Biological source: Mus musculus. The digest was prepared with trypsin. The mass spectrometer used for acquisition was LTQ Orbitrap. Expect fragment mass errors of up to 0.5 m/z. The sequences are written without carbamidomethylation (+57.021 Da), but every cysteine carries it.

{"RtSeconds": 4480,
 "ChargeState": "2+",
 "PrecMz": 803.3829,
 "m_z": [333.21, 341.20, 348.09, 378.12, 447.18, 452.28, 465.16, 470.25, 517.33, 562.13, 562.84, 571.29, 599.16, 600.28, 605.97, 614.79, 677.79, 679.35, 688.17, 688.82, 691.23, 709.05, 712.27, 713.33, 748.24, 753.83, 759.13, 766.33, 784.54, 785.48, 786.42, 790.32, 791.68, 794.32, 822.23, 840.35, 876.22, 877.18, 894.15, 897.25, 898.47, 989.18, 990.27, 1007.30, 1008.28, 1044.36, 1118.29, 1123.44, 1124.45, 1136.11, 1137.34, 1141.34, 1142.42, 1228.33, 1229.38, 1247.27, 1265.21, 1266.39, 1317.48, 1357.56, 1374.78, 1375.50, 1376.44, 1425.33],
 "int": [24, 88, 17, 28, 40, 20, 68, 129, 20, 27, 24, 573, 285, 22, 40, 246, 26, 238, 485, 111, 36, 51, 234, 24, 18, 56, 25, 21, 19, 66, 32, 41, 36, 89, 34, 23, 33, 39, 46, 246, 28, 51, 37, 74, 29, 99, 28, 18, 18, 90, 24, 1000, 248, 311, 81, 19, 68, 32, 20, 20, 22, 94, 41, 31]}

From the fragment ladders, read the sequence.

The precursor's neutral mass is 1604.751 Da, given m/z 803.3829 and charge 2+.

y series (read from the C-terminus; start 19.018, water plus a proton):
y 341.20: +322.18 = a gap of unknown composition
y 470.25: +129.05 = E
y 599.16: +128.91 = E
y 712.27: +113.11 = L/I
y 840.35: +128.08 = K/Q
y 897.25: +56.90 = G
y 1044.36: +147.11 = F
y 1141.34: +96.98 = P
y 1228.33: +86.99 = S
y 1375.50: +147.17 = F
Delta (MH+ - last y): 230.26 = a gap that could be D + D, or E + T, or M + V

From the N-terminus, the b series, with one proton (1.007) as its origin:
b 378.12: +377.11 = a gap of unknown composition
b 465.16: +87.04 = S
b 562.13: +96.97 = P
b 709.05: +146.92 = F
b 766.33: +57.28 = G
b 894.15: +127.82 = K/Q
b 1007.30: +113.15 = L/I
b 1136.11: +128.81 = E
b 1425.33: +289.22 = a gap that could be C(+57.02) + E
From the final b ion to the whole peptide (MH+ minus water): 162.42 = a gap of unknown composition

Between the cleavages of b 1425.33 and y 341.20, by the precursor mass: 159.76 = C(+57.02)

So far the sequence reads {230.26}FSPFG(K/Q)LEEC{162.42}, with masses in place of the unread parts. L = Leu or Ile.

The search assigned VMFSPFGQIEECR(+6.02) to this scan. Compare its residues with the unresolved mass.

VM accounts for the 230.26 gap (calc. 230.109).
R(+6.02) accounts for the 162.42 gap (calc. 162.121).
The peptide's calculated mass is 1604.742 Da.

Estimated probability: 0.99
Fragment assignments:
341.20 y2
378.12 b3
447.18 b4-H2O
465.16 b4
470.25 y3
562.13 b5
571.29 y9(2+)
599.16 y4
600.28 y4+i
614.79 y10(2+)
679.35 y11-H2O(2+)
688.17 y11(2+)
691.23 b6-H2O
709.05 b6
712.27 y5
713.33 y5+i
748.24 b7-H2O
753.83 y12(2+)
766.33 b7
794.32 precursor-H2O(2+)
822.23 y6-H2O
840.35 y6
876.22 b8-H2O
877.18 b8-NH3
894.15 b8
897.25 y7
1007.30 b9
1008.28 b9+i
1044.36 y8
1118.29 b10-H2O
1123.44 y9-H2O
1124.45 y9-NH3
1136.11 b10
1141.34 y9
1142.42 y9+i
1228.33 y10
1229.38 y10+i
1357.56 y11-H2O
1375.50 y11
1376.44 y11+i
1425.33 b12